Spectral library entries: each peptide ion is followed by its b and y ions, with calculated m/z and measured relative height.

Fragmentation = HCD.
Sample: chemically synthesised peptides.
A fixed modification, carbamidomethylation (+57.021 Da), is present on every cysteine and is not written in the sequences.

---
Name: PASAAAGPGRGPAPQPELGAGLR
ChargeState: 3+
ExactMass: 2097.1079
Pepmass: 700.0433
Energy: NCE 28
ions:
  1001.035: 297  # y22²⁺
  965.516: 797  # y21²⁺
  922.000: 236  # y20²⁺
  886.482: 652  # y19²⁺
  850.963: 740  # y18²⁺
  815.445: 999  # y17²⁺
  812.462: 284  # y8
  786.934: 286  # y16²⁺
  643.834: 171  # b15²⁺
  469.241: 153  # b6
  398.203: 225  # b5
  327.166: 94  # b4
  256.129: 200  # b3
  169.097: 237  # b2

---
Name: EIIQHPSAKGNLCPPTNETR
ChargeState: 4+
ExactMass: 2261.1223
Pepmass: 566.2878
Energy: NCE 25
ions:
  889.934: 37  # y16²⁺
  821.404: 121  # y15²⁺
  814.405: 507  # y7
  717.353: 390  # y6
  674.006: 240  # y18³⁺
  644.854: 94  # b12²⁺
  620.300: 111  # y5
  593.625: 46  # y16³⁺
  548.284: 37  # b15³⁺
  519.252: 155  # y4
  462.898: 23  # y12³⁺
  430.238: 58  # b12³⁺
  407.706: 999  # y7²⁺
  405.209: 41  # y3
  359.180: 32  # y6²⁺
  276.167: 61  # y2
  243.134: 59  # b2

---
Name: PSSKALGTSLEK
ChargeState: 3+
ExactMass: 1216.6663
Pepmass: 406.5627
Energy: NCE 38
ions:
  946.557: 42  # y9
  829.441: 45  # b9
  818.462: 539  # y8
  747.425: 427  # y7
  641.362: 39  # b7
  634.341: 948  # y6
  584.340: 44  # b6
  577.319: 194  # y5
  476.271: 548  # y4
  473.782: 29  # y9²⁺
  471.256: 195  # b5
  400.219: 352  # b4
  389.239: 418  # y3
  276.155: 773  # y2
  272.124: 122  # b3
  236.132: 38  # b5²⁺
  200.613: 30  # b4²⁺
  185.092: 340  # b2
  147.113: 999  # y1

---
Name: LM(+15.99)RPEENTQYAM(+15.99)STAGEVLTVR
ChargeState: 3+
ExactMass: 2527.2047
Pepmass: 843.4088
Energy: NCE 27
ions:
  1349.615: 413  # b11
  1278.578: 293  # b10
  1250.641: 245  # y12
  1179.604: 352  # y11
  1115.515: 659  # b9
  1032.568: 756  # y10
  945.536: 616  # y9
  844.489: 922  # y8
  773.452: 999  # y7
  707.356: 122  # y13²⁺
  675.311: 441  # b11²⁺
  639.793: 415  # b10²⁺
  558.261: 312  # b9²⁺
  494.232: 149  # b8²⁺
  488.319: 191  # y4
  375.235: 229  # y3
  175.119: 221  # y1

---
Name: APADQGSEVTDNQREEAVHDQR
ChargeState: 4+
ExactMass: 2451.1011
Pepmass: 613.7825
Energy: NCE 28
ions:
  1191.039: 31  # y21²⁺
  985.452: 462  # y17²⁺
  956.941: 124  # y16²⁺
  913.425: 264  # y15²⁺
  899.896: 130  # b17²⁺
  864.377: 130  # b16²⁺
  848.904: 466  # y14²⁺
  799.856: 863  # b15²⁺
  799.369: 999  # y13²⁺
  794.362: 128  # y21³⁺
  762.011: 253  # y20³⁺
  748.845: 347  # y12²⁺
  738.332: 257  # y19³⁺
  725.369: 53  # y6
  717.318: 230  # b20³⁺
  699.990: 138  # y18³⁺
  691.332: 213  # y11²⁺
  657.303: 348  # y17³⁺
  654.332: 46  # y5
  638.296: 102  # y16³⁺
  634.311: 40  # y10²⁺
  609.286: 260  # y15³⁺
  570.281: 51  # y9²⁺
  566.271: 194  # y14³⁺
  555.263: 317  # y4
  540.241: 95  # b6
  533.249: 137  # y13³⁺
  499.566: 41  # y12³⁺
  483.220: 127  # b5
  461.224: 179  # y11³⁺
  427.709: 62  # y7²⁺
  418.204: 147  # y3
  363.188: 205  # y6²⁺
  355.161: 204  # b4
  327.670: 60  # y5²⁺
  303.178: 768  # y2
  278.135: 242  # y4²⁺
  240.134: 225  # b3
  175.119: 60  # y1
  169.097: 533  # b2

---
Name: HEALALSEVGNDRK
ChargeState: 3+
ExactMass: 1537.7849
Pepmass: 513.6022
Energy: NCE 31
ions:
  904.448: 248  # y8
  851.426: 292  # b8
  817.416: 201  # y7
  722.383: 201  # b7
  701.370: 126  # y13²⁺
  688.374: 458  # y6
  636.849: 100  # y12²⁺
  635.351: 347  # b6
  601.330: 43  # y11²⁺
  589.305: 999  # y5
  561.283: 61  # b11²⁺
  544.788: 68  # y10²⁺
  532.284: 139  # y4
  522.267: 643  # b5
  509.270: 99  # y9²⁺
  452.728: 208  # y8²⁺
  451.230: 132  # b4
  409.212: 41  # y7²⁺
  361.695: 87  # b7²⁺
  344.690: 239  # y6²⁺
  338.146: 42  # b3
  318.179: 52  # b6²⁺
  303.214: 153  # y2
  295.156: 89  # y5²⁺
  267.109: 140  # b2
  226.119: 53  # b4²⁺
  147.113: 88  # y1

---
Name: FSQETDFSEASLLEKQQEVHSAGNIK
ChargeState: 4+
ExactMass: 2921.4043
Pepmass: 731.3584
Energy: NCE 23
ions:
  1108.071: 157  # y20²⁺
  1034.537: 327  # y19²⁺
  926.107: 299  # b25³⁺
  925.786: 185  # y25³⁺
  896.775: 334  # y24³⁺
  854.089: 999  # y23³⁺
  847.465: 223  # y15²⁺
  811.075: 953  # y22³⁺
  790.923: 358  # y14²⁺
  777.392: 670  # y21³⁺
  739.050: 480  # y20³⁺
  734.381: 309  # y13²⁺
  726.389: 769  # y7
  690.027: 500  # y19³⁺
  669.860: 141  # y12²⁺
  594.323: 82  # y16³⁺
  589.330: 155  # y6
  492.209: 305  # b4
  413.233: 85  # y8²⁺
  363.698: 127  # y7²⁺
  363.166: 227  # b3
  235.108: 585  # b2
  147.113: 258  # y1

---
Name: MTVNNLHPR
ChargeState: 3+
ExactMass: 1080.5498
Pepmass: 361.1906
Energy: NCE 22
ions:
  849.469: 11  # y7
  750.401: 450  # y6
  636.358: 191  # y5
  522.315: 129  # y4
  475.762: 999  # y8²⁺
  425.238: 787  # y7²⁺
  409.231: 366  # y3
  375.704: 512  # y6²⁺
  318.682: 56  # y5²⁺
  272.172: 571  # y2
  261.661: 24  # y4²⁺
  233.095: 162  # b2
  205.119: 17  # y3²⁺
  175.119: 77  # y1

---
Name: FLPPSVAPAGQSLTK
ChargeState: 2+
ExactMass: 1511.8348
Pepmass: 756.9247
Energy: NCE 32
ions:
  1252.690: 35  # y13
  1155.637: 74  # y12
  1058.584: 38  # y11
  971.552: 20  # y10
  872.484: 78  # y9
  801.446: 151  # y8
  712.403: 3  # b7
  704.394: 7  # y7
  683.390: 1  # y14²⁺
  641.366: 4  # b6
  633.357: 15  # y6
  626.848: 999  # y13²⁺
  578.322: 90  # y12²⁺
  576.335: 4  # y5
  529.796: 1  # y11²⁺
  455.265: 1  # b4
  448.277: 13  # y4
  436.745: 5  # y9²⁺
  401.227: 11  # y8²⁺
  361.245: 7  # y3
  358.213: 3  # b3
  261.160: 31  # b2
  248.160: 44  # y2
  147.113: 22  # y1

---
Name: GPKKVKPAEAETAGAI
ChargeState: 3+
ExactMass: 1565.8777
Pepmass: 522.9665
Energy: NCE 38
ions:
  1236.695: 11  # b12
  1135.647: 31  # b11
  1006.604: 37  # b10
  935.567: 39  # b9
  806.525: 22  # b8
  718.399: 66  # b15²⁺
  682.880: 291  # b14²⁺
  654.370: 95  # b13²⁺
  638.435: 42  # b6
  618.851: 289  # b12²⁺
  568.327: 215  # b11²⁺
  510.340: 165  # b5
  503.806: 148  # b10²⁺
  468.287: 64  # b9²⁺
  411.271: 90  # b4
  403.766: 11  # b8²⁺
  283.176: 135  # b3
  260.160: 20  # y3
  203.139: 204  # y2
  155.081: 181  # b2
  132.102: 999  # y1

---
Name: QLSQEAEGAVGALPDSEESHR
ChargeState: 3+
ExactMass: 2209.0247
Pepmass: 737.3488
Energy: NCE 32
ions:
  1553.744: 10  # b16
  1553.719: 10  # y15
  1424.676: 35  # y14
  1296.618: 66  # y12
  1197.549: 255  # y11
  1141.548: 47  # b12
  1140.528: 53  # y10
  1070.511: 70  # b11
  1069.491: 124  # y9
  1013.490: 36  # b10
  984.948: 36  # y19²⁺
  956.407: 999  # y8
  941.432: 19  # y18²⁺
  914.421: 56  # b9
  877.403: 25  # y17²⁺
  859.354: 97  # y7
  843.384: 25  # b8
  812.882: 33  # y16²⁺
  786.363: 25  # b7
  777.363: 26  # y15²⁺
  744.327: 209  # y6
  712.842: 26  # y14²⁺
  684.331: 18  # y13²⁺
  657.320: 38  # b6
  648.813: 37  # y12²⁺
  599.278: 33  # y11²⁺
  535.249: 51  # y9²⁺
  528.253: 54  # y4
  478.707: 420  # y8²⁺
  457.241: 24  # b4
  430.181: 11  # y7²⁺
  399.210: 57  # y3
  372.667: 17  # y6²⁺
  329.182: 67  # b3
  312.178: 21  # y2
  242.150: 111  # b2
  175.119: 71  # y1

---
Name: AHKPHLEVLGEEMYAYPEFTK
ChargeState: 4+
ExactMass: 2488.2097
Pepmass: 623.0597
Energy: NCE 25
ions:
  1149.529: 22  # y9
  1018.488: 157  # y8
  855.425: 378  # y7
  853.422: 215  # b15²⁺
  817.903: 186  # b14²⁺
  813.437: 55  # b7
  784.388: 321  # y6
  736.372: 823  # b13²⁺
  670.852: 999  # b12²⁺
  621.324: 700  # y5
  606.330: 219  # b11²⁺
  569.284: 38  # b15³⁺
  545.605: 42  # b14³⁺
  541.809: 58  # b10²⁺
  524.271: 39  # y4
  513.298: 60  # b9²⁺
  509.748: 90  # y8²⁺
  491.250: 22  # b13³⁺
  456.756: 17  # b8²⁺
  447.570: 29  # b12³⁺
  395.229: 53  # y3
  392.697: 90  # y6²⁺
  337.198: 12  # b3
  311.166: 109  # y5²⁺
  248.160: 20  # y2
  209.103: 78  # b2
  147.113: 62  # y1